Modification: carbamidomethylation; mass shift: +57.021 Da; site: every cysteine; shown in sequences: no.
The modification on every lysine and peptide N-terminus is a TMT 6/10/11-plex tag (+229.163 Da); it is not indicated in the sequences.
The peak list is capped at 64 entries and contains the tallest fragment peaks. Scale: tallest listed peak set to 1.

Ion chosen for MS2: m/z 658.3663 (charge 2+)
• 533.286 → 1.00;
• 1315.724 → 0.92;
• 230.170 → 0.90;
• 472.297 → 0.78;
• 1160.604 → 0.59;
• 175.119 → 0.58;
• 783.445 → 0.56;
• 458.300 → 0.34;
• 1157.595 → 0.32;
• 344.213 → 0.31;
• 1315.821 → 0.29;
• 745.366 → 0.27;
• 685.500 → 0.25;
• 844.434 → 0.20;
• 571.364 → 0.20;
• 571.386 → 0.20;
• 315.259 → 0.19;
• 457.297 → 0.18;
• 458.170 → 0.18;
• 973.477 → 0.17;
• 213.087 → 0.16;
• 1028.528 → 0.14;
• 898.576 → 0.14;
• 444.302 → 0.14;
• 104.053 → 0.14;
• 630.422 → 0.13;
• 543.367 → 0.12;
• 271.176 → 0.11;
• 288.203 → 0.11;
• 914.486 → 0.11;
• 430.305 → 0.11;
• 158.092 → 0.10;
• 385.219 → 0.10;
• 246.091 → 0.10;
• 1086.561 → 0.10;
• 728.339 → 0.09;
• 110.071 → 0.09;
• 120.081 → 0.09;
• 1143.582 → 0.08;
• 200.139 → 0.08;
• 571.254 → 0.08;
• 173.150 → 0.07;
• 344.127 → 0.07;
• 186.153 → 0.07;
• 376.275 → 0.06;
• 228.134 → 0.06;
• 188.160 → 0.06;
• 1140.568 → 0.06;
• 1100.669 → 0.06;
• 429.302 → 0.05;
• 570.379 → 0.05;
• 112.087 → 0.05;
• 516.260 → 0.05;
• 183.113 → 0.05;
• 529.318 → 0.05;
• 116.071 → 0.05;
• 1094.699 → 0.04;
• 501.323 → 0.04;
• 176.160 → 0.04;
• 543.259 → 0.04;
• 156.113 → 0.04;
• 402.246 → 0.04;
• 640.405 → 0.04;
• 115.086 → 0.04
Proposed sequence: LEVPDMNIR (secure, 99%)
Mods: only the fixed ones | Chemical formula: C54[13C]4H99N14[15N]O17S | Theoretical neutral mass: 1314.7169 Da | Precursor mass error: +0.9 ppm | Share of listed intensity explained: 65% | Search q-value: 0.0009 | Protein: Neuroblast differentiation-associated protein AHNAK (AHNAK, Q09666) | Position in protein: 2482-2490 | Species: Homo sapiens | Precursor neutral mass: 1314.718 Da
Ions assigned:
y4	533.286
parent	1315.724
intact tag	230.170
b2	472.297
y1	175.119
b5	783.445
y6	745.366
y7	844.434
b3	571.364
a1	315.259
internal PDMN	458.170
y8	973.477
internal PD	213.087
b7	1028.528
a2	444.302
imm(M)	104.053
a3	543.367
y2-NH3	271.176
y2	288.203
b6	914.486
y1-NH3	158.092
y3-NH3	385.219
internal MN	246.091
y6-NH3	728.339
internal NI-CO	200.139
internal PDMNI	571.254
internal PDM	344.127
internal NI	228.134
imm(R-NH3)	112.087
y4-NH3	516.260
y3	402.246

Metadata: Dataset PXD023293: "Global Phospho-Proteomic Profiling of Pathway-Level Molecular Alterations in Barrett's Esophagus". The biological material was derived from Homo sapiens. The sample: material: esophageal biopsy; multiplexed: Barrett's esophagus, paired adjacent normal and non-Barrett's control biopsies. The digest was prepared with trypsin. The instrument was Q Exactive HF-X. Processing: isotope clusters collapsed and converted to charge 1; other peaks left as measured.